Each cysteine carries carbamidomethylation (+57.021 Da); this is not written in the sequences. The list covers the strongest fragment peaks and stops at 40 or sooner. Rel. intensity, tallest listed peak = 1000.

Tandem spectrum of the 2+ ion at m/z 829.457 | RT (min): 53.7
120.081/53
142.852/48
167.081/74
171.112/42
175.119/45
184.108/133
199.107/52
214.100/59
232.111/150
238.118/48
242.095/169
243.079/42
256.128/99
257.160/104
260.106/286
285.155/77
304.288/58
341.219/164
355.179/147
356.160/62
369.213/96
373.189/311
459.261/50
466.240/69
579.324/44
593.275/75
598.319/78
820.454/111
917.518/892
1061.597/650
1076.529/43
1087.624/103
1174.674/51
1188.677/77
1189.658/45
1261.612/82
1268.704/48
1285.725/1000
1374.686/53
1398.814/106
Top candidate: QMLPTGIPQLLGFSR (high, 99%)
Modified residues: none
Molecular formula: C75H124N20O20S
Calculated mass: 1656.9021 Da
Source protein: Dihydropteroate synthase (TGGT1_259550, A0A125YWG2)
Protein's organism: Toxoplasma gondii
Neutral mass: 1656.899 Da
Peak labels: 120.081 = immonium F, 171.112 = int(GI), 175.119 = y1, 199.107 = int(PT), 232.111 = a2, 238.118 = int(PTG-H2O), 242.095 = b2-H2O, 243.079 = b2-NH3, 256.128 = int(PTG), 260.106 = b2, 355.179 = b3-H2O, 356.160 = b3-NH3, 369.213 = int(LPTG), 373.189 = b3, 459.261 = y8²⁺, 466.240 = y4, 579.324 = y5, 917.518 = y8, 1087.624 = y10, 1188.677 = y11, 1268.704 = y12-NH3, 1285.725 = y12, 1398.814 = y13

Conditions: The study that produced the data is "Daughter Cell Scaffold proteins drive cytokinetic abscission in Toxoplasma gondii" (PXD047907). Taxon: Toxoplasma gondii GT1. Sample conditions: material: tachyzoites. Cleaved with trypsin. What were the spectra measured on? Q Exactive.